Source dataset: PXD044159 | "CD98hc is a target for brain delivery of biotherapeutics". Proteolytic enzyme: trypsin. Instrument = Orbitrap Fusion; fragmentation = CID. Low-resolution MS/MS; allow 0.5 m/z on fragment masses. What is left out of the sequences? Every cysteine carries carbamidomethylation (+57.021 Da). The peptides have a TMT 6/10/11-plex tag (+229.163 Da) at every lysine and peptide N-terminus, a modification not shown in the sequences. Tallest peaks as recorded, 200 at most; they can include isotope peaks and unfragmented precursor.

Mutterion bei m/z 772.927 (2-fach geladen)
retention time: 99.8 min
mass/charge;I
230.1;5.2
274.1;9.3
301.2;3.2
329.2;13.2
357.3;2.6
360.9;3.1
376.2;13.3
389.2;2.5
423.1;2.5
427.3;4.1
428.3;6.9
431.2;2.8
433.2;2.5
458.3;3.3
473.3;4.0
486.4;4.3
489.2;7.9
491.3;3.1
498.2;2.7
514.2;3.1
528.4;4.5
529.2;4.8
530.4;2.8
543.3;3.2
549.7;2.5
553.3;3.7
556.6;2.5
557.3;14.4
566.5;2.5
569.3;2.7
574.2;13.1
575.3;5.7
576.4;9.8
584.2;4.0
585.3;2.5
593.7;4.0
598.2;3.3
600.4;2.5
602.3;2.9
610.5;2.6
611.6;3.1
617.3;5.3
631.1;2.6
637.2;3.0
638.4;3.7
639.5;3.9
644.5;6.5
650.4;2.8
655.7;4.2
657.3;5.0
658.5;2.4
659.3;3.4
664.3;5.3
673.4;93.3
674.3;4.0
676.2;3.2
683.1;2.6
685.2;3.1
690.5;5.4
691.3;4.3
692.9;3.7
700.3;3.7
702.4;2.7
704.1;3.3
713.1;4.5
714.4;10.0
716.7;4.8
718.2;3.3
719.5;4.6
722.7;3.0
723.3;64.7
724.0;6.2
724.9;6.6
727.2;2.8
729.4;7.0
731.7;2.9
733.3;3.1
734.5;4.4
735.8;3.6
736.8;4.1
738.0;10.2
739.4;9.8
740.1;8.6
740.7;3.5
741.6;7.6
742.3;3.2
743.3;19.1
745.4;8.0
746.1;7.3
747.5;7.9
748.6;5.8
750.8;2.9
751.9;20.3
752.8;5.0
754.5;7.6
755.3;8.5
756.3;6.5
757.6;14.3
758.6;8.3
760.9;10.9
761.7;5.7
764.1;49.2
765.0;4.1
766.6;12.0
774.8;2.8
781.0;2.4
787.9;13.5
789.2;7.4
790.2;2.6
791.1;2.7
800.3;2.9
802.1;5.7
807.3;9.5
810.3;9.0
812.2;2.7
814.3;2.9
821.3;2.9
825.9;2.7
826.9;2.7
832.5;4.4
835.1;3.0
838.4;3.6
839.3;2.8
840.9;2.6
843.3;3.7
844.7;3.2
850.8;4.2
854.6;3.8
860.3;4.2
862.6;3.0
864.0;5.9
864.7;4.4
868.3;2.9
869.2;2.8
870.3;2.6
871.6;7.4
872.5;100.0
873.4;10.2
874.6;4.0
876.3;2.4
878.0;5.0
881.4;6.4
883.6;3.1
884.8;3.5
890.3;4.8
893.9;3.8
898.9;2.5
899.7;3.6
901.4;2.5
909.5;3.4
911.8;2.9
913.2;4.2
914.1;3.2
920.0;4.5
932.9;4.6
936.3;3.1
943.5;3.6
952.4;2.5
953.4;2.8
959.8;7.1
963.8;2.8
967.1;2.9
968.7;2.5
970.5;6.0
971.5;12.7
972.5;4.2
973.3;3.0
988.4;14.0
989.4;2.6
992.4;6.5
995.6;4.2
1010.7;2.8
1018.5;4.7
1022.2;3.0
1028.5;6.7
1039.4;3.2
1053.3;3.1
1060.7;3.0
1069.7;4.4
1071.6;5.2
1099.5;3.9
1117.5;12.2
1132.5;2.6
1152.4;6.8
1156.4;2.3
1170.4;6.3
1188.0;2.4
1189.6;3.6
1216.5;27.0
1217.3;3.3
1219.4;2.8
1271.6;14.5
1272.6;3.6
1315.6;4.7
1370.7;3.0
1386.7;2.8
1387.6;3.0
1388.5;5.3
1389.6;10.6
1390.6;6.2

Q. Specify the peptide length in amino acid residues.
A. 12 residues.

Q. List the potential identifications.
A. VVESLDVGQDRV 0.99

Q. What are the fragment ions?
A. 274.1: y2, 301.2: a1, 329.2: b1, 389.2: y3, 428.3: b2, 557.3: b3, 574.2: y5, 575.3: y5 iso1, 673.4: y6, 674.3: y6 iso1, 714.4: b11²⁺, 729.4: a5, 739.4: b5-H2O, 764.1: precursor-H2O²⁺, 872.5: b6, 873.4: b6 iso1, 971.5: b7, 972.5: b7 iso1, 988.4: y9, 989.4: y9 iso1, 1028.5: b8, 1099.5: y10-H2O, 1117.5: y10, 1216.5: y11, 1271.6: b10, 1272.6: b10 iso1

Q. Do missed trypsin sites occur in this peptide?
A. No cut occurred after R11, so the count is 1.